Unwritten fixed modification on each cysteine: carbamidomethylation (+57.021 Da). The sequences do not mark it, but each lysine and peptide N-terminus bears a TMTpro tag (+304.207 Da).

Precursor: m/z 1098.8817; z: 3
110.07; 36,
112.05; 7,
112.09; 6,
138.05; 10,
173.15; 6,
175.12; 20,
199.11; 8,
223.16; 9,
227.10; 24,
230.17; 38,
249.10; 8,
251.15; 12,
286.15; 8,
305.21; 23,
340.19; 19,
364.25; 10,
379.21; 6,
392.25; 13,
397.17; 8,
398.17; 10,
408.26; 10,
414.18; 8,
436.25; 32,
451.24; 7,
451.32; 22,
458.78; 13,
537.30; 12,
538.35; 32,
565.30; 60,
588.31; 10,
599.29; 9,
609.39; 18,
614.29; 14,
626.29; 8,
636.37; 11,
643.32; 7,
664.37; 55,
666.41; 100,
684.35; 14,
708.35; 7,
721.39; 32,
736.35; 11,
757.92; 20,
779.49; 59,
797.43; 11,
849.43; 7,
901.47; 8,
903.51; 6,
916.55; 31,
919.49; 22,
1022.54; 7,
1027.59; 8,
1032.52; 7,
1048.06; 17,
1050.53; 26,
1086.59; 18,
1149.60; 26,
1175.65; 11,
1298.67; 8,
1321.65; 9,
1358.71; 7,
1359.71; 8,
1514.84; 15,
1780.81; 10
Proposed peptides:
- MEVGPTMVGDEQSDPELMQHLGASK (0.99)
PTMs: only the fixed ones
Molecular formula: C127[13C]14H230N32[15N]4O47S3
Theoretical neutral mass: 3293.6227 Da
Error: +0.2 ppm
Intensity explained: 74%
Bonds covered: 16 of 24
Measured neutral mass: 3293.623 Da
Order taken from the database: P5-T6, G9-D10, E11-D14, P15-L17, M18-Q19
Ion assignments:
m/z 110.07: immonium H
m/z 199.11: int PT
m/z 223.16: int HL-CO
m/z 227.10: int PE
m/z 251.15: int HL
m/z 305.21: intact tag
m/z 340.19: int PEL
m/z 379.21: int QHL
m/z 397.17: int MQH
m/z 408.26: a1
m/z 436.25: b1
m/z 451.32: y1
m/z 458.78: y6++
m/z 537.30: a2
m/z 538.35: y2
m/z 565.30: b2
m/z 599.29: int PELMQ
m/z 609.39: y3
m/z 636.37: a3
m/z 664.37: b3
m/z 666.41: y4
m/z 721.39: b4
m/z 736.35: int PELMQH
m/z 757.92: y11++
m/z 779.49: y5
m/z 901.47: b6-H2O
m/z 916.55: y6
m/z 919.49: b6
m/z 1022.54: a7
m/z 1027.59: y7-NH3
m/z 1032.52: b7-H2O
m/z 1050.53: b7
m/z 1149.60: b8
m/z 1175.65: y8
m/z 1321.65: b10
m/z 1514.84: y11
m/z 1780.81: b14

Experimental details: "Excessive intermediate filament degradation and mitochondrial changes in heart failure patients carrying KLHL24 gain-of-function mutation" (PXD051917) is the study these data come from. Organism(s): Homo sapiens. Cardiomyocytes were lysed in SDS, reduced, alkylated, digested with trypsin, labelled with TMTpro, pooled and split into 20 high-pH fractions. FFPE heart tissue was digested label-free. Both were run on nanoLC C18 with Orbitrap Exploris 480 DDA. Proteolysis: trypsin. The peptide ions were fragmented by HCD; the mass spectrometer was Orbitrap Exploris 480.